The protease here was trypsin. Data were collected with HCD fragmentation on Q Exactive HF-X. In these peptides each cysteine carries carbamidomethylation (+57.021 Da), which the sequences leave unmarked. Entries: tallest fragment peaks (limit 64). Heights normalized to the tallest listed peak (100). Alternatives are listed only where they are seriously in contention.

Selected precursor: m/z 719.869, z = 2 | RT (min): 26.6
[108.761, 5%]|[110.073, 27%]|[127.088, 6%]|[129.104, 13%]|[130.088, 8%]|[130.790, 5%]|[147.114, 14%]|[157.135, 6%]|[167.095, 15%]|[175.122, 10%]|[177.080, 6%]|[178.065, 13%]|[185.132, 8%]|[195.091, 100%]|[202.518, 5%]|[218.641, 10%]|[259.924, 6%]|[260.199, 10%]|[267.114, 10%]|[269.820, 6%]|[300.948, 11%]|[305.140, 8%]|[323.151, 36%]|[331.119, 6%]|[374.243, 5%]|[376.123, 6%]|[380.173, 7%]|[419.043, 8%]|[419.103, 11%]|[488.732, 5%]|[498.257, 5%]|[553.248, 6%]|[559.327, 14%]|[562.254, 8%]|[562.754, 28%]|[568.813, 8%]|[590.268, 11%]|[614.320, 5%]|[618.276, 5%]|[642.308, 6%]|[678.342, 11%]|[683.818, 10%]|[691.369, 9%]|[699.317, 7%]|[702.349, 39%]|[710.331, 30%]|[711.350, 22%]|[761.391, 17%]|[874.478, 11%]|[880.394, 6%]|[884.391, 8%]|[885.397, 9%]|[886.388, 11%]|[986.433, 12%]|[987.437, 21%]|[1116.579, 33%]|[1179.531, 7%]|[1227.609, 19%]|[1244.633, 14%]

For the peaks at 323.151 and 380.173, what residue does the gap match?
Measured gap 57.022 versus residue mass 57.021: a match to glycine (G).

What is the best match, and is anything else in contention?
- GHQGGQLSDANNIK (high)

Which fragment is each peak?
110.073 is immonium H | 129.104 is y1-H2O | 130.088 is y1-NH3 | 147.114 is y1 | 167.095 is a2 | 177.080 is b2-H2O | 195.091 is b2 | 260.199 is y2 | 305.140 is b3-H2O | 323.151 is b3 | 374.243 is y3 | 380.173 is b4 | 559.327 is y5 | 590.268 is b12 2+ | 614.320 is y12-NH3 2+ | 678.342 is b7 | 711.350 is parent-NH3 2+ | 761.391 is y7 | 874.478 is y8 | 880.394 is b9 | 1116.579 is y11 | 1179.531 is b12 | 1227.609 is y12-NH3 | 1244.633 is y12

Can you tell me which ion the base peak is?
That peak, m/z 195.091, is b2: the first 2 residues (GH), charge 1+.

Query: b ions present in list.
b2, b3, b4, b7, b9 and b12.